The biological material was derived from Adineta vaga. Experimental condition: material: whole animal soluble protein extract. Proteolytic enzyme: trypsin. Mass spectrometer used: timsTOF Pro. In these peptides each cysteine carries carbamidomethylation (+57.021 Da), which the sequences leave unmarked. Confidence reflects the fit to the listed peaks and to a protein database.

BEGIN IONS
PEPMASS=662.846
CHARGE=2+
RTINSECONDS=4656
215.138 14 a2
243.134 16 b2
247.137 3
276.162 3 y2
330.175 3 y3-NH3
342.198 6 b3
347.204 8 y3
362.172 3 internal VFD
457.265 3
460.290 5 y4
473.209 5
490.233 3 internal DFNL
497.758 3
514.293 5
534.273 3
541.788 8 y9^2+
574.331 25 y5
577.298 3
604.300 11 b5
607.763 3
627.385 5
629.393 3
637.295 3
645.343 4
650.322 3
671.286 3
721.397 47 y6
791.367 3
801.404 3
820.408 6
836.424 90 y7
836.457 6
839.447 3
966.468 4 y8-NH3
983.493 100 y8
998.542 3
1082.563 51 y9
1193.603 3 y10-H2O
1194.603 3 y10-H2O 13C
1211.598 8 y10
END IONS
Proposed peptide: LEVFDFNLATR, firm
Modifications: none; Share of listed intensity explained: 85%